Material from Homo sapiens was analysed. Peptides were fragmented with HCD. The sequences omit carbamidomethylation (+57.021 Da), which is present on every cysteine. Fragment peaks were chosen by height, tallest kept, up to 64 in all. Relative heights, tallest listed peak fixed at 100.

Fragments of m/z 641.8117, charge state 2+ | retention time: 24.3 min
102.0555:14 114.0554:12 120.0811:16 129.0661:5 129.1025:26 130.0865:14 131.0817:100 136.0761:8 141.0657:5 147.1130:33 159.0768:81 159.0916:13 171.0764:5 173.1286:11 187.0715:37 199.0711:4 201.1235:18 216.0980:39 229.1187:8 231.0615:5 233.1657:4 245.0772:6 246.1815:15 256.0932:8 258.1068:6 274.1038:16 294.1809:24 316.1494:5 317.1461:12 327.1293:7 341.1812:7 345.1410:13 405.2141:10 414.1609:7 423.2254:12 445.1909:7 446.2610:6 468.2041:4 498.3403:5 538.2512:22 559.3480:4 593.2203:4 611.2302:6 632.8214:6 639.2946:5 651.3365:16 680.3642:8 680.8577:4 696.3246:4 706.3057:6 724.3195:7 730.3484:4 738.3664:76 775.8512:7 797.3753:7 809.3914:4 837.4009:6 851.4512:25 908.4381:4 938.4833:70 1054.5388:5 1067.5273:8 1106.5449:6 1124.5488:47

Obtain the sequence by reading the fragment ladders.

In neutral form, the 2+ precursor at m/z 641.8117 has a mass of 1281.609 Da.

y series | from C-terminus | start H2O + H+ (19.018):
y1 147.1130: +128.0952 = K
y2 294.1809: +147.0679 = F
y3 423.2254: +129.0445 = E
y4 538.2512: +115.0258 = D
y5 651.3365: +113.0853 = L/I
y6 738.3664: +87.0299 = S
y7 851.4512: +113.0848 = L/I
y8 938.4833: +87.0321 = S
y9 1067.5273: +129.0440 = E
y10 1124.5488: +57.0215 = G
From the last y ion to the intact peptide (MH+): 158.07 = possibly A + S, or G + T (order not shown)

b ions, from the N-terminus, starting at a proton (1.007):
b2 159.0768: +158.0695 = possibly A + S, or G + T (order not shown)
b3 216.0980: +57.0212 = G
b4 345.1410: +129.0430 = E

From these steps alone: <158.0695>GESLSLDEFK. L = Leu or Ile.

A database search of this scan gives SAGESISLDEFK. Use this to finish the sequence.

SA weighs 158.069, for the gap of 158.0695.
Calculated mass 1281.609 Da; observed 1281.609 Da.

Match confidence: secure, 99%
Assigned peaks:
a2 131.08
b2 159.08
y6 738.37
y8 938.48
y10 1124.55
b3 216.10
int(GE) 187.07
y1 147.11
y1-18 129.10
y7 851.45
y2 294.18
y4 538.25
int(SI) 201.12
y5 651.34
F immonium 120.08
int(GES) 274.10
y1-17 130.09
E immonium 102.06
b4 345.14
y3 423.23
a4 317.15
int(SI-28) 173.13
y3-18 405.21
y9 1067.53
int(GES-18) 256.09
int(LD) 229.12
b5-18 414.16
b4-18 327.13
int(SLDE) 445.19
int(DE) 245.08
y10-18 1106.54
int(AGE) 258.11
int(AG) 129.07
int(SLD) 316.15
b2-18 141.07